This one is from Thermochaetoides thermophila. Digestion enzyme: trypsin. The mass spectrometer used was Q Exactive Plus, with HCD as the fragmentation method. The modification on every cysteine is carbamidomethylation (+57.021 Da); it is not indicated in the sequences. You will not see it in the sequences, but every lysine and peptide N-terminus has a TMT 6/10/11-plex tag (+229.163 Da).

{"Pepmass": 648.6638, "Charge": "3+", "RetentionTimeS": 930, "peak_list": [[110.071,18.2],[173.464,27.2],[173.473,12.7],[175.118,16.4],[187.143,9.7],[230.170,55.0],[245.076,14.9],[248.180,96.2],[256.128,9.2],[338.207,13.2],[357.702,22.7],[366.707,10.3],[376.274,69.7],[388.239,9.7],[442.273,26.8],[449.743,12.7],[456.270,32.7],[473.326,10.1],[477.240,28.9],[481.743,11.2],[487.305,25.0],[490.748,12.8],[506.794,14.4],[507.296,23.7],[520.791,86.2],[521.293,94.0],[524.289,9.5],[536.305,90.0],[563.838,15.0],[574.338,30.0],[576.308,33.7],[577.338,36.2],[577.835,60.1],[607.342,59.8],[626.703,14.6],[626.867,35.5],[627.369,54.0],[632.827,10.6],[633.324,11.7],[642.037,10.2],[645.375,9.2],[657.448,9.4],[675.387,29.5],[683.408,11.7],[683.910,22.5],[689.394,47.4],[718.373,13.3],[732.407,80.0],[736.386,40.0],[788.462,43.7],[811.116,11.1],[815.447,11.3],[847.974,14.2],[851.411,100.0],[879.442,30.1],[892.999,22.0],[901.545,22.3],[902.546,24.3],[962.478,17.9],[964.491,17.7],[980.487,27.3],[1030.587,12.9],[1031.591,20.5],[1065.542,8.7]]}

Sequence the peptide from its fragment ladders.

Converting the precursor at m/z 648.6638 (3+) to neutral mass gives 1942.970 Da.

y ions in order from the C-terminus, measured from water plus a proton (19.018):
y1 376.274: +357.256 = K(+229.16)
y2 536.305: +160.031 = C(+57.02)
y3 607.342: +71.037 = A
y4 736.386: +129.044 = E
y5 851.411: +115.025 = D
y6 964.491: +113.080 = L/I
y7 1065.542: +101.051 = T
The whole peptide (MH+) lies 878.43 above the last y ion, matching a gap, left open

From the N-terminus, the b series, with one proton (1.007) as its origin:
b2 388.239: +387.232 = possibly A + S, or G + T, after taking off the terminal +229.16 (order not shown)
b3 487.305: +99.066 = V
b4 574.338: +87.033 = S
b5 675.387: +101.049 = T
b6 732.407: +57.020 = G
b7 879.442: +147.035 = M(+15.99)
b8 980.487: +101.045 = T

Reading, N- to C-terminus: (387.232 Da)VSTGM[Oxidation]TLDEACK (unresolved stretches are given as masses). L is written for L/I.

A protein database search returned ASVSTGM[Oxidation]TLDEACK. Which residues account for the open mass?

[TMT6plex]-AS accounts for the 387.232 gap (calc. 387.232).
Calculated mass 1942.975 Da; observed 1942.970 Da.

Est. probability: 99%
Marked peaks: 230.170 [intact tag], 376.274 [y1], 388.239 [b2], 487.305 [b3], 536.305 [y2], 574.338 [b4], 607.342 [y3], 675.387 [b5], 718.373 [y4-H2O], 732.407 [b6], 736.386 [y4], 815.447 [b7-CH4SO], 851.411 [y5], 879.442 [b7], 962.478 [b8-H2O], 964.491 [y6], 980.487 [b8], 1065.542 [y7]